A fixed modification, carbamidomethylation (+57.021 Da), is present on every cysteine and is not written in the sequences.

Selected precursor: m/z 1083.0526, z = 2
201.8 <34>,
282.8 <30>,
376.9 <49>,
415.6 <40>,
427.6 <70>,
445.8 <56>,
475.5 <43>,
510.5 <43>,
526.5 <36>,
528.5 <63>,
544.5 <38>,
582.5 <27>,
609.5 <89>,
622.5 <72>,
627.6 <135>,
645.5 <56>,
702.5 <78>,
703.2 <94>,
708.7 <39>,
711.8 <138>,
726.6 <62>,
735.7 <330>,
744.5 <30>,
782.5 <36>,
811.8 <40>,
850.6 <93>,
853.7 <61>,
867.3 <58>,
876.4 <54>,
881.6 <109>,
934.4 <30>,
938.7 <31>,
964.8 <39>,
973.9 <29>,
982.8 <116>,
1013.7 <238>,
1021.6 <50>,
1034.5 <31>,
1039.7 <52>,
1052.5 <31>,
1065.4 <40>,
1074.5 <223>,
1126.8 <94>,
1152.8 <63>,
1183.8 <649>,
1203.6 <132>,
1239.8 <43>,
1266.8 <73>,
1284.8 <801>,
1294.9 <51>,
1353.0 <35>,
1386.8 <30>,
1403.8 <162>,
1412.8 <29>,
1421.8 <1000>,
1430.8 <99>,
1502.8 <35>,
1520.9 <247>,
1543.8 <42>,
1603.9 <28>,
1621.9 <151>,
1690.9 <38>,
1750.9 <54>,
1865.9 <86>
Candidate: VTVDETVHTGIYDLFVNSR (99%)
Elemental formula: C96H149N25O32 | Mass error: +4.9 ppm | Explained intensity: 81% | Cleavages seen: 13 of 18 | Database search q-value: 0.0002 | Observed mass: 2164.091 Da | Order taken from the database: V1-V3, V16-R19
Identified fragments: 415.6 b4+, 475.5 y4+, 526.5 b5-H2O+, 544.5 b5+, 622.5 y5+, 627.6 b6-H2O+, 645.5 b6+, 711.8 y12++, 726.6 b7-H2O+, 735.7 y6+, 744.5 b7+, 811.8 y14++, 850.6 y7+, 853.7 a8+, 881.6 b8+, 964.8 b9-H2O+, 982.8 b9+, 1013.7 y8+, 1021.6 b10-H2O+, 1039.7 b10+, 1074.5 parent-H2O++, 1126.8 y9+, 1152.8 b11+, 1183.8 y10+, 1266.8 y11-H2O+, 1284.8 y11+, 1403.8 y12-H2O+, 1412.8 b13-H2O+, 1421.8 y12+, 1430.8 b13+, 1502.8 y13-H2O+, 1520.9 y13+, 1543.8 b14+, 1603.9 y14-H2O+, 1621.9 y14+, 1690.9 b15+, 1750.9 y15+, 1865.9 y16+

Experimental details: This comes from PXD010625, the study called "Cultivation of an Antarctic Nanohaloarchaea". The sample: run type: fraction series; organism: Candidatus Nanohaloarchaeum antarcticus with Halorubrum lacusprofundi (enrichment co-culture); material: cells (whole cell protein extract); extract: SDS-PAGE gel slice, in-gel trypsin digest; fraction: gel slice below 52 kDa. The sample was digested using trypsin. The experiment used Orbitrap Fusion Lumos as its mass spectrometer. Fragment m/z values are accurate only to about 0.5.